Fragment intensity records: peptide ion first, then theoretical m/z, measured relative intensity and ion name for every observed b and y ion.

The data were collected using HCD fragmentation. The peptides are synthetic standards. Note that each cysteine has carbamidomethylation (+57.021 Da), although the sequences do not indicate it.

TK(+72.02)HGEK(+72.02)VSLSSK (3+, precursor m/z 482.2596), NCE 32
147.113/18 y1
161.092/1 y3(2+)
217.634/1 y4(2+)
220.119/2 b3(2+)
234.145/25 y2
248.629/2 b4(2+)
261.150/7 y5(2+)
302.171/3 b2
310.684/1 y6(2+)
313.151/8 b5(2+)
321.177/41 y3
410.742/11 y7(2+)
413.209/37 b6(2+)
434.261/19 y4
439.230/11 b3
462.743/3 b7(2+)
496.251/7 b4
503.774/1 y9(2+)
506.259/5 b8(2+)
521.293/100 y5
572.304/9 y10(2+)
620.361/37 y6
625.294/19 b5
672.362/9 y11(2+)
825.410/30 b6
924.479/3 b7
949.520/1 y8
1006.542/2 y9
1011.511/3 b8

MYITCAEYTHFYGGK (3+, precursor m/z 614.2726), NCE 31
131.081/1 y3(2+)
147.113/34 y1
204.134/24 y2
261.156/53 y3
286.147/11 y5(2+)
295.111/100 b2
354.677/3 y6(2+)
405.201/5 y7(2+)
424.219/38 y4
509.243/6 b4
551.254/13 y9(2+)
571.287/53 y5
586.772/3 y10(2+)
666.788/46 y11(2+)
669.273/1 b5
708.346/44 y6
717.311/55 y12(2+)
740.311/1 b6
773.853/25 y13(2+)
809.394/34 y7
855.385/13 y14(2+)
869.353/1 b7
972.457/46 y8
1101.500/33 y9
1172.537/29 y10
1332.568/13 y11
1417.592/1 b11
1433.615/13 y12

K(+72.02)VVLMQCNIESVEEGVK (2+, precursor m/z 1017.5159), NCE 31
147.113/11 y1
246.181/2 y2
300.192/55 b2
303.203/14 y3
399.260/100 b3
432.245/14 y4
512.344/36 b4
561.288/21 y5
643.385/14 b5
660.356/7 y6
687.841/3 b11(2+)
737.376/3 b12(2+)
747.388/14 y7
771.443/3 b6
801.897/1 b13(2+)
866.418/2 b14(2+)
876.431/23 y8
917.458/3 y16(2+)
989.515/11 y9
1103.558/14 y10
1263.589/1 y11
1287.644/1 b10
1374.676/1 b11
1602.787/1 b13

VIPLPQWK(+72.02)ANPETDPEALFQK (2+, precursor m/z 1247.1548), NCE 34
147.113/30 y1
213.160/69 b2
275.171/13 y2
310.213/26 b3
422.240/34 y3
423.297/8 b4
535.324/23 y4
606.361/20 y5
832.456/100 y7
947.483/17 y8
1048.531/12 y9
1274.626/52 y11
1388.669/17 y12
1459.706/29 y13
1659.822/10 y14

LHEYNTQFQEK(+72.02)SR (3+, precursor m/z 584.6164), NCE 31
175.119/29 y1
251.150/55 b2
262.151/26 y2
296.158/1 y4(2+)
329.153/4 b5(2+)
360.188/19 y5(2+)
379.677/43 b6(2+)
380.193/38 b3
433.722/5 y6(2+)
443.706/4 b7(2+)
462.267/27 y3
497.751/2 y7(2+)
581.270/7 b9(2+)
591.310/73 y4
686.828/1 y10(2+)
719.368/100 y5
751.350/1 y11(2+)
758.347/24 b6
866.437/82 y6
886.405/27 b7
994.495/11 y7
1033.474/1 b8

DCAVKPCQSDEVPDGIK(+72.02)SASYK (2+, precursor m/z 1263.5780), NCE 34
147.113/10 y1
310.176/14 y2
397.208/19 y3
468.245/16 y4
555.277/44 y5
755.393/37 y6
925.499/38 y8
1137.579/100 y10
1236.647/21 y11
1365.690/17 y12
1567.749/11 y14

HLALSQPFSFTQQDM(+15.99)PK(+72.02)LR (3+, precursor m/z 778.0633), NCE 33
175.119/100 y1
251.150/29 b2
288.203/10 y2
322.187/11 b3
374.211/6 b7(2+)
435.271/9 b4
491.261/4 b9(2+)
522.303/19 b5
585.372/28 y4
650.362/42 b6
732.407/12 y5
847.434/14 y6
975.493/13 y7
1103.551/13 y8
1128.584/6 b10
1204.599/6 y9
1357.690/5 b12
1438.699/6 y11